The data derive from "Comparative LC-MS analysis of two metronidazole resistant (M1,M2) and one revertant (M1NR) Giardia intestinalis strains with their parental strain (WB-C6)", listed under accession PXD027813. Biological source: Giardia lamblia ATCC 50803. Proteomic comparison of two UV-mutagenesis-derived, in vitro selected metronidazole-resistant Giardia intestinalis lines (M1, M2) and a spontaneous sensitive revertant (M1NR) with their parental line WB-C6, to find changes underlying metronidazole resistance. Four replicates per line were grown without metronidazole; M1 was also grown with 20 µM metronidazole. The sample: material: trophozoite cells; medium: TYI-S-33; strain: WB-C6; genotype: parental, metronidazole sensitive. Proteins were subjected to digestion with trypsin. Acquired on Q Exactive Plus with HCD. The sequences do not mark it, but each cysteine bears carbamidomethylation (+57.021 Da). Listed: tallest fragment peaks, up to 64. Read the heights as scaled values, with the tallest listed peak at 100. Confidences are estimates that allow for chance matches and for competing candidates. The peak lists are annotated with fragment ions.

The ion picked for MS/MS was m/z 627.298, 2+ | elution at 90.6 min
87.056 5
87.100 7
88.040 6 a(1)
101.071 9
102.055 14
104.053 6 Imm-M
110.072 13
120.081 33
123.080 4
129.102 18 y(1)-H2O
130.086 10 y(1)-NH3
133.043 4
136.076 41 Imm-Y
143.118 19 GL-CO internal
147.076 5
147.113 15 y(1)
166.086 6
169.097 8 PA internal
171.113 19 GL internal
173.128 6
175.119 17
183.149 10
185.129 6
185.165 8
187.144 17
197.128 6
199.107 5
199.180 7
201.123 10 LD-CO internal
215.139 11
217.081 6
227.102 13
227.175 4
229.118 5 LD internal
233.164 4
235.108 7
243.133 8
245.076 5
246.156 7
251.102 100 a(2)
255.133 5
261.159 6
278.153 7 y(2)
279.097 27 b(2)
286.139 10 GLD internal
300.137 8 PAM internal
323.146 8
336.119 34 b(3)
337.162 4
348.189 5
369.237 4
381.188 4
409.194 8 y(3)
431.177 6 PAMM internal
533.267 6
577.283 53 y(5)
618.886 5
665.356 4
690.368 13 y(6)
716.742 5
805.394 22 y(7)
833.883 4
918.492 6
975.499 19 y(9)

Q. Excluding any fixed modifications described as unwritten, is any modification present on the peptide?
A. Nope.

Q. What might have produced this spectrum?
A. DYGLDIPAMMK
Match probability: 99%

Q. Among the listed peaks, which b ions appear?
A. b2 and b3.

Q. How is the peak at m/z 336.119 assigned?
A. Ion: b(3). m/z: 336.119. Corresponds to the first 3 residues (DYG), charge 1+.

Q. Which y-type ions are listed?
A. y1, y2, y3, y5, y6, y7 and y9.

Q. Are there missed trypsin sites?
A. Zero.